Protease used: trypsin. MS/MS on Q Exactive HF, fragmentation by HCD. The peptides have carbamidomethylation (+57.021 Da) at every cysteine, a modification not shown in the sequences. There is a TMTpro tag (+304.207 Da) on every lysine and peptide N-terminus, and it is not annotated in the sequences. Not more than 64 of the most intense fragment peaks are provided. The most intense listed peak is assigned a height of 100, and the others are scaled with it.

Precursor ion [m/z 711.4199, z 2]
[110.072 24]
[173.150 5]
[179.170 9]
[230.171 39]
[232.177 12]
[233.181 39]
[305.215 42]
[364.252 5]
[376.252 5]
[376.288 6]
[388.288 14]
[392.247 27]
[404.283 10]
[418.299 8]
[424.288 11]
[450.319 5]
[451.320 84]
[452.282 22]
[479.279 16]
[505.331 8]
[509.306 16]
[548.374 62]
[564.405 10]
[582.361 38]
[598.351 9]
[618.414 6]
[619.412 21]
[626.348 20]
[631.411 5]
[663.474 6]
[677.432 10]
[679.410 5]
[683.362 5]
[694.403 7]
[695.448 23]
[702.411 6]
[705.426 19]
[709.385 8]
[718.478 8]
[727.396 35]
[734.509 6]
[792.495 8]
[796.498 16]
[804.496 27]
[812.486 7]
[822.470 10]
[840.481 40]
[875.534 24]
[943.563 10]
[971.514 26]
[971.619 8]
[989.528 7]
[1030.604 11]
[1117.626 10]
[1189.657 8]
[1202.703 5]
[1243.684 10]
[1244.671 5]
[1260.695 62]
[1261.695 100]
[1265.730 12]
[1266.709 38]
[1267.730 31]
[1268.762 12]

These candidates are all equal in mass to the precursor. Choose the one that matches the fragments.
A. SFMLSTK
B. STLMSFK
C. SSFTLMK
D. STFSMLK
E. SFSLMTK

Option C.

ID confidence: confident, 99%
Matched peaks: y1 at 451.320, whole tag at 305.215, b5 at 840.481, y2 at 582.361, b4 at 727.396, b1 at 392.247, b6 at 971.514, y3 at 695.448, b3 at 626.348, y4 at 796.498, b2 at 479.279, y6 at 1030.604, b5-H2O at 822.470, y3-H2O at 677.432, y5 at 943.563, a3 at 598.351, b4-H2O at 709.385, a5 at 812.486, precursor-H2O++ at 702.411, a1 at 364.252